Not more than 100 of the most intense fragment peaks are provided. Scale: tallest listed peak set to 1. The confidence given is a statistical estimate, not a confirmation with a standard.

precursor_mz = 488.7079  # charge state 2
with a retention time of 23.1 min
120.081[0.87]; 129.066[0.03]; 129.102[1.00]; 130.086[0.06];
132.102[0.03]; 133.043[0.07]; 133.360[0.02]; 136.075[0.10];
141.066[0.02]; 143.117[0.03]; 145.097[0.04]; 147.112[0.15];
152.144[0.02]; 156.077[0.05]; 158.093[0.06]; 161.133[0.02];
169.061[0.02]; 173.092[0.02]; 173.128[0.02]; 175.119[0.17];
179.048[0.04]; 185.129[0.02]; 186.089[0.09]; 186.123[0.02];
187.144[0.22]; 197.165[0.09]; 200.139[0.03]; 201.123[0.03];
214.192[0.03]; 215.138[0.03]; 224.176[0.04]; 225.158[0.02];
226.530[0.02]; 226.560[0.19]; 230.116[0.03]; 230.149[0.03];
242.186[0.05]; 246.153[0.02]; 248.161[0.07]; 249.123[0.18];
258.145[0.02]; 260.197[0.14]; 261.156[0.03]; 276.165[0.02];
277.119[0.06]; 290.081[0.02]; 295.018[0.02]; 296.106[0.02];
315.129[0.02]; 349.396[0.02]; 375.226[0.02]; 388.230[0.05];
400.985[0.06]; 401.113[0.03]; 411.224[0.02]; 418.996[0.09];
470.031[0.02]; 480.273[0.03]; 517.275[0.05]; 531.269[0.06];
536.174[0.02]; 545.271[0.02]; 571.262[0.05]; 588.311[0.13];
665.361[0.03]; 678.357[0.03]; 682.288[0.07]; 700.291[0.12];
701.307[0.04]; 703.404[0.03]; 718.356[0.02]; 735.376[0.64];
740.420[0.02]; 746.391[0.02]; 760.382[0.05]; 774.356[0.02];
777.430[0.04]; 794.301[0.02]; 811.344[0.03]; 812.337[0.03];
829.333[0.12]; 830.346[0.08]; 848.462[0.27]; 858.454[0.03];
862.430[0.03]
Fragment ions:
120.08  imm F
129.10  y1-H2O+
130.09  y1-NH3+
133.04  imm C(cam)
136.08  imm Y
147.11  y1+
230.15  y2-H2O+
248.16  y2+
249.12  a2+
277.12  b2+
411.22  y3+
571.26  y4+
682.29  y5-H2O+
700.29  y5+
811.34  y6-H2O+
829.33  y6+
Candidate sequences:
  FEEC[+57.0215]YTK (0.95)
Theoretical neutral mass: 975.4008 Da; Mass error: +0.5 ppm; Cleavages seen: 6 of 6; From protein: DUF2225 domain-containing protein (CBS1_07850, A0ABX5QTD0); Position in protein: 156-162

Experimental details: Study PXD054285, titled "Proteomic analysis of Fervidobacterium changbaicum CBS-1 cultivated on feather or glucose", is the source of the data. Sample: Fervidobacterium changbaicum. Conditions of this sample: strain: CBS-1; genome: CP026721. Protein cleavage by trypsin. MS/MS acquired on Orbitrap Exploris 480.